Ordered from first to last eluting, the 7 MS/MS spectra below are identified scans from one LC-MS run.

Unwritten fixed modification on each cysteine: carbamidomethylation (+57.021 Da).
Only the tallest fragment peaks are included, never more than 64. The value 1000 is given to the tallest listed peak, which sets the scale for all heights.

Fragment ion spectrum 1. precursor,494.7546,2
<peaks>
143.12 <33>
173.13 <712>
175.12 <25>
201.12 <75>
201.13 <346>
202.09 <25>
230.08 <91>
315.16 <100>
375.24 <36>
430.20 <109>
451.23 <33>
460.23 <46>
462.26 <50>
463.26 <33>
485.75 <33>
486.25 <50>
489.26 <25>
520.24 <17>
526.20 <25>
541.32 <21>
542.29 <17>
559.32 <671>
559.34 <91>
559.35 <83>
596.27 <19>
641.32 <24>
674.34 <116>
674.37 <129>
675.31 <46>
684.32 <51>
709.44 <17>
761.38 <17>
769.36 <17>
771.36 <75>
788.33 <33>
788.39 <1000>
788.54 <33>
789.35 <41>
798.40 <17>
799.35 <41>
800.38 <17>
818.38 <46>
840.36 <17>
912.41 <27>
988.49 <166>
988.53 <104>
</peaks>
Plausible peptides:
  SINDPSTVR (confidence 99%)
Molecular formula: C40H69N13O16
Theoretical neutral mass: 987.4985 Da
Residues whose order the peaks leave open: T7-V8
Explained peaks: 175.12 -> y1; 375.24 -> y3; 462.26 -> y4; 559.32 -> y5; 674.34 -> y6; 788.39 -> y7; 451.23 -> y8^2+; 201.13 -> b2; 315.16 -> b3; 430.20 -> b4; 541.32 -> y5-H2O; 542.29 -> y5-NH3; 771.36 -> y7-NH3; 596.27 -> b6-H2O; 173.13 -> a2; 485.75 -> precursor-H2O^2+; 486.25 -> precursor-NH3^2+; 988.49 -> precursor; 230.08 -> ND internal

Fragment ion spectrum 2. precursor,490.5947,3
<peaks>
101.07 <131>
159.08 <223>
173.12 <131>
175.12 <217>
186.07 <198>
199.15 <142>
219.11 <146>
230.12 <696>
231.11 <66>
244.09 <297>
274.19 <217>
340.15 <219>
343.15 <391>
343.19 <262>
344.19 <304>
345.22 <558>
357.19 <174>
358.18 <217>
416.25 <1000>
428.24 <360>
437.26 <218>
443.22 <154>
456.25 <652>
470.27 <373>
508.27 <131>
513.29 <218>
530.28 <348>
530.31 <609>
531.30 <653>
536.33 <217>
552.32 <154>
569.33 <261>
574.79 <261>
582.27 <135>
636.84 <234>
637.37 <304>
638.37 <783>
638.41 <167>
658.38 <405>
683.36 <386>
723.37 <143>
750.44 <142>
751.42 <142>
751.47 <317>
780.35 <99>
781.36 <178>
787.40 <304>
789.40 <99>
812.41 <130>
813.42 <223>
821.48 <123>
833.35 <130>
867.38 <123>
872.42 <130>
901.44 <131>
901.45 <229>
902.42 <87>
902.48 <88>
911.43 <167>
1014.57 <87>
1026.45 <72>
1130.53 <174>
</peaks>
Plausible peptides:
  VDQLLNEQNAAVR (confidence 99%)
Molecular formula: C61H104N20O22
Theoretical neutral mass: 1468.7634 Da
Residues whose order the peaks leave open: V1-Q3
Explained peaks: 175.12 -> y1; 274.19 -> y2; 345.22 -> y3; 173.12 -> y3^2+; 416.25 -> y4; 530.31 -> y5; 658.38 -> y6; 787.40 -> y7; 901.45 -> y8; 1014.57 -> y9; 343.15 -> b3; 456.25 -> b4; 569.33 -> b5; 683.36 -> b6; 812.41 -> b7; 513.29 -> y5-NH3; 552.32 -> b5-NH3; 101.07 -> imm. Q

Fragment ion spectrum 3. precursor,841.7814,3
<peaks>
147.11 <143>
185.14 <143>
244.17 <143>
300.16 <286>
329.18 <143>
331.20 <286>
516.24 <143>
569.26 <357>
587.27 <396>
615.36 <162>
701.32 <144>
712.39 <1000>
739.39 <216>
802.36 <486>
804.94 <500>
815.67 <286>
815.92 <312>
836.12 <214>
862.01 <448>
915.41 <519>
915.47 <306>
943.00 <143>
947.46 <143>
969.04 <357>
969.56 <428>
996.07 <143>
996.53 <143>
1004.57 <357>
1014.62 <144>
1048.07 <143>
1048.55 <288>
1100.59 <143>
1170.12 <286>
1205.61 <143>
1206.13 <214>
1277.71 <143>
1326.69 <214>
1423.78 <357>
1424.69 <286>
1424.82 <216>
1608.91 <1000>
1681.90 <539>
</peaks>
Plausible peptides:
  LADESASQIGKPPSQEVTQLISPK (confidence 99%)
Molecular formula: C109H183N29O39
Theoretical neutral mass: 2522.3228 Da
Residues whose order the peaks leave open: S7-Q8, G10-K11, S14-Q15, E16-I21
Explained peaks: 147.11 -> y1; 244.17 -> y2; 331.20 -> y3; 1014.62 -> y9; 615.36 -> y11^2+; 1326.69 -> y12; 1423.78 -> y13; 712.39 -> y13^2+; 1608.91 -> y15; 804.94 -> y15^2+; 969.04 -> y18^2+; 1004.57 -> y19^2+; 1048.07 -> y20^2+; 1170.12 -> y22^2+; 1205.61 -> y23^2+; 300.16 -> b3; 516.24 -> b5; 587.27 -> b6; 802.36 -> b8; 915.41 -> b9; 1100.59 -> b11; 996.07 -> y19-NH3^2+; 569.26 -> b6-H2O; 836.12 -> precursor-NH3^3+; 1048.55 -> y20^2+ 13C; 1206.13 -> y23^2+ 13C

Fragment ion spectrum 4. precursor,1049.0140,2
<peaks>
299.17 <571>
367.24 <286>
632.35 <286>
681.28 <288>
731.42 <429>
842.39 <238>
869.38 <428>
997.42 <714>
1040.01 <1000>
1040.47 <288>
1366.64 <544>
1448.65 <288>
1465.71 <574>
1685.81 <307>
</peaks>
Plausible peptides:
  QLGIGYVQQIQSTCSVCR (confidence 90%)
Molecular formula: C87H145N27O29S2
Theoretical neutral mass: 2096.0143 Da
Residues whose order the peaks leave open: Q1-G3, G5-Y6, Q8-I10, S12-T13, C14-R18
Explained peaks: 681.28 -> y5; 869.38 -> y7; 997.42 -> y8; 1366.64 -> y11; 1465.71 -> y12; 1685.81 -> y14; 299.17 -> b3; 632.35 -> b6; 731.42 -> b7; 1448.65 -> y12-NH3; 1040.01 -> precursor-H2O^2+; 1040.47 -> precursor-NH3^2+

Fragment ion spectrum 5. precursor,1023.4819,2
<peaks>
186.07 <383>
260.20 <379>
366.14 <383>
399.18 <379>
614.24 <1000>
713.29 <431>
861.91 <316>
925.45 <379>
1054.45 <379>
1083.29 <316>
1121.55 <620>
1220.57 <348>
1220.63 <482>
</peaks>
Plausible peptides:
  (pyro)-QSDYHVLVQCETLDDLK (confidence 90%)
Molecular formula: C88H136N22O32S
Theoretical neutral mass: 2044.9412 Da
Residues whose order the peaks leave open: Q1-H5, Q9-D15, L16-K17
Explained peaks: 260.20 -> y2; 1121.55 -> y9; 1220.57 -> y10; 614.24 -> b5; 713.29 -> b6; 925.45 -> b8

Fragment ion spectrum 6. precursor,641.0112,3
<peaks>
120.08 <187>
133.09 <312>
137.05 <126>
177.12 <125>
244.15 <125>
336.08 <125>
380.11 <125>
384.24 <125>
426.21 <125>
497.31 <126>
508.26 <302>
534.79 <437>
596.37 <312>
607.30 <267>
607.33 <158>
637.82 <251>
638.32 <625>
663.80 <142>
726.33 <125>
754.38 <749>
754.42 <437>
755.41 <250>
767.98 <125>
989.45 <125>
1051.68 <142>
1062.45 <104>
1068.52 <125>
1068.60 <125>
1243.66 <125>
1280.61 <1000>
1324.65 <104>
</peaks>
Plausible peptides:
  VGVQLVSVDNGVFVSM(ox)VR (confidence 90%)
Molecular formula: C84H141N23O26S
Theoretical neutral mass: 1920.0139 Da
Residues whose order the peaks leave open: V1-Q4, S7-G11, S15-R18
Explained peaks: 508.26 -> y4; 607.33 -> y5; 754.38 -> y6; 384.24 -> b4; 497.31 -> b5; 596.37 -> b6; 1068.60 -> b11; 120.08 -> imm. F

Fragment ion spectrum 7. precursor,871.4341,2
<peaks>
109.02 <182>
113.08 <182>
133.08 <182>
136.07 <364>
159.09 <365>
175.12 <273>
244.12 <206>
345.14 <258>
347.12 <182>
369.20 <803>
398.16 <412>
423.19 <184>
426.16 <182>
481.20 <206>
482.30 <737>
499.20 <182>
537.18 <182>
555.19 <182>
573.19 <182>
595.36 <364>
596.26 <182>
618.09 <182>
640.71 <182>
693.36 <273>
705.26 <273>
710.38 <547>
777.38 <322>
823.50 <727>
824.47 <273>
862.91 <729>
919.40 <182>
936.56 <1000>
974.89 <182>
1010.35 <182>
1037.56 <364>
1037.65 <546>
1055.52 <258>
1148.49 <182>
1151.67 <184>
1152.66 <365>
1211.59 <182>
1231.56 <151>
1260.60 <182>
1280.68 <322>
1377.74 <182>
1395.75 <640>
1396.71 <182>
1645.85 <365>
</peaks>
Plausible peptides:
  GMGTDENTIIDILGHR (confidence 99%)
Molecular formula: C72H120N22O26S
Theoretical neutral mass: 1740.8465 Da
Residues whose order the peaks leave open: G1-M2, G3-T4, G14-H15
Explained peaks: 175.12 -> y1; 369.20 -> y3; 482.30 -> y4; 595.36 -> y5; 710.38 -> y6; 823.50 -> y7; 936.56 -> y8; 1037.65 -> y9; 1151.67 -> y10; 1280.68 -> y11; 1395.75 -> y12; 777.38 -> y14^2+; 705.26 -> b7; 919.40 -> b9; 1260.60 -> b12; 693.36 -> y6-NH3; 1377.74 -> y12-H2O; 573.19 -> b6-H2O; 862.91 -> precursor-NH3^2+; 345.14 -> ENT internal

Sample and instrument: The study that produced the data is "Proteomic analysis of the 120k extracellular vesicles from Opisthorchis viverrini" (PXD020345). Sample origin: Opisthorchis viverrini. Sample details: material: 120k extracellular vesicles from adult worm excretory/secretory products; medium: RPMI 1640 with 1% glucose; extract: intravesicular cargo proteins (sonication release); fraction: gel slice 3. The peptides result from digestion with trypsin. Acquisition was done on TripleTOF 6600.